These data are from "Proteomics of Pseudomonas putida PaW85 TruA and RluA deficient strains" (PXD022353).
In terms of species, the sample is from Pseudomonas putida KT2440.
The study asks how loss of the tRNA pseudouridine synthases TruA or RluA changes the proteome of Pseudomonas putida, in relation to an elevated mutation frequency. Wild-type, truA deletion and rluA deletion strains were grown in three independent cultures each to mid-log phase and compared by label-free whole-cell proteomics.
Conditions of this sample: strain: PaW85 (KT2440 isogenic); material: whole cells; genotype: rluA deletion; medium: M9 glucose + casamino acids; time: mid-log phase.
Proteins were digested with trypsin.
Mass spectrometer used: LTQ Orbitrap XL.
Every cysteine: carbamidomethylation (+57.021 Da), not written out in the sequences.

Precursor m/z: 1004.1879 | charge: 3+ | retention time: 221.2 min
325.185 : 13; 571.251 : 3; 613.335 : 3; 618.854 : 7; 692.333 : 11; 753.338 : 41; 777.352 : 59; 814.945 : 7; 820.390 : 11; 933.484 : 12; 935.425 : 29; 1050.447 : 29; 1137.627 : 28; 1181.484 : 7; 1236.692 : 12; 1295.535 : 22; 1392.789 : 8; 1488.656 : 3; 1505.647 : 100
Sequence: LIAEWKPDAIVVGLPLNMDGTPSEMSAR 90%
Modifications: none
Theoretical neutral mass: 3009.5304 Da
Bond coverage: 10 of 27
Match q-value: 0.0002
Observed mass: 3009.542 Da
Stretches of unproven order: L1-W5, K6-I10, V12-G13, P15-L16, G20-T21, P22-R28
Annotated peaks: internal PLN at 325.19 | internal PLNMD at 571.25 | b5 at 613.34 | b11 2+ at 618.85 | y14 2+ at 753.34 | y7 at 777.35 | y9 at 935.43 | y10 at 1050.45 | b10 at 1137.63 | y11 at 1181.48 | b11 at 1236.69 | y12 at 1295.54 | b13 at 1392.79 | y14-NH3 at 1488.66 | y14 at 1505.65